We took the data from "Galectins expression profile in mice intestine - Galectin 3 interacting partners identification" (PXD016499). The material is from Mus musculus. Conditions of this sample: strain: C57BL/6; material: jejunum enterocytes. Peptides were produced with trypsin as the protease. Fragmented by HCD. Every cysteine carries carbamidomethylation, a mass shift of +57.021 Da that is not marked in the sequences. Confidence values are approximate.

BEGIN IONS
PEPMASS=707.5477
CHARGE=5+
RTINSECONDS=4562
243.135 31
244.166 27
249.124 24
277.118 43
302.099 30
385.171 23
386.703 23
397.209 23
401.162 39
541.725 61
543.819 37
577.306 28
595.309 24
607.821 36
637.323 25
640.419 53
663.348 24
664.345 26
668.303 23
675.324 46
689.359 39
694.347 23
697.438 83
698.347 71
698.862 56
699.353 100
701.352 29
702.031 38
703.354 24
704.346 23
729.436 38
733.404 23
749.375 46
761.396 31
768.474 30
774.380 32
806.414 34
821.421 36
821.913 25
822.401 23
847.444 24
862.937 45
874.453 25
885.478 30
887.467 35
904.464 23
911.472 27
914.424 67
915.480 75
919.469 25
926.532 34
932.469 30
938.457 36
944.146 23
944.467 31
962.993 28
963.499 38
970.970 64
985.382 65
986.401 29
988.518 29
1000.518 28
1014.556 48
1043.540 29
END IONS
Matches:
#1 ELFEADPERFNNFSLNLNTNHGHILVDYSK [0.60]
Assignments: 397.209 (y3), 749.375 (y13++), 862.937 (y15++), 919.469 (y16++), 962.993 (y17++), 911.472 (y23+++), 243.135 (b2), 963.499 (y17++ M+1)